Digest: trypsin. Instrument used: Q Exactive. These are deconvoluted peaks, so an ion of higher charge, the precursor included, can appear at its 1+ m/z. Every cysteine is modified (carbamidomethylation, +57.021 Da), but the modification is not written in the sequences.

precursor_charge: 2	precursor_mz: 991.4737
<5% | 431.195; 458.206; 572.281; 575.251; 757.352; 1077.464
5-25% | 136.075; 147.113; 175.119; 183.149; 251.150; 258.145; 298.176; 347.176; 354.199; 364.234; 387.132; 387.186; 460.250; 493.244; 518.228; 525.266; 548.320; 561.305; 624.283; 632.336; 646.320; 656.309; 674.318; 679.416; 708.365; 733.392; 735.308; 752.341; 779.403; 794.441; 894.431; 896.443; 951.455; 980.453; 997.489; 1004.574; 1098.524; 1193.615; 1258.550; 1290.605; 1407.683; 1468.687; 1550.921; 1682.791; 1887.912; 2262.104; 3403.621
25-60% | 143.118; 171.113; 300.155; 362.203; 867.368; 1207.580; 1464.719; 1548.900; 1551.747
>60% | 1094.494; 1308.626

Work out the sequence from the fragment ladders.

Precursor record: m/z 991.4737 | charge 2+ | neutral mass 1980.933 Da.

y ions: C-terminus first, starting mass water plus a proton (19.018):
y1 147.113: +128.095 = K
y3 362.203: +215.090 = perhaps N + T, or Q + S (order unknown)
y4 493.244: +131.041 = M
y5 624.283: +131.039 = M
y6 752.341: +128.058 = Q
y7 867.368: +115.027 = D
y8 980.453: +113.085 = L/I
y9 1094.494: +114.041 = N
y10 1207.580: +113.086 = L/I
y11 1308.626: +101.046 = T
y12 1407.683: +99.057 = V
y13 1464.719: +57.036 = G
y14 1551.747: +87.028 = S
y15 1682.791: +131.044 = M
Subtract the last y ion from the whole peptide (MH+): 299.15 = perhaps L/I + W (order unknown)

Reading the b ions from the N-terminus, with a proton (1.007) as the start:
b2 171.113: +170.106 = perhaps A + V, or G + L/I (order unknown)
b3 300.155: +129.042 = E
b4 431.195: +131.040 = M
b5 518.228: +87.033 = S
b6 575.251: +57.023 = G
b7 674.318: +99.067 = V

From these steps alone: {170.106}EMSGVTLNLDQMM{215.090}K. Read L as L or I.

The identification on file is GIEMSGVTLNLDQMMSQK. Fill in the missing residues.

- GI: calculated 170.106, observed 170.106
- SQ: calculated 215.091, observed 215.090
Its calculated mass is 1980.932 Da, and the precursor gives 1980.933.

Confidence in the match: near certain, 99%
Identified fragments: [(147.113, "y(1)"), (362.203, "y(3)"), (493.244, "y(4)"), (624.283, "y(5)"), (752.341, "y(6)"), (867.368, "y(7)"), (980.453, "y(8)"), (1094.494, "y(9)"), (1207.580, "y(10)"), (1308.626, "y(11)"), (1407.683, "y(12)"), (1464.719, "y(13)"), (1551.747, "y(14)"), (1682.791, "y(15)"), (171.113, "b(2)"), (300.155, "b(3)"), (431.195, "b(4)"), (518.228, "b(5)"), (575.251, "b(6)"), (674.318, "b(7)"), (258.145, "y(2)-NH3"), (735.308, "y(6)-NH3"), (1077.464, "y(9)-NH3"), (1290.605, "y(11)-H2O"), (656.309, "b(7)-H2O"), (757.352, "b(8)-H2O"), (143.118, "a(2)"), (646.320, "a(7)")]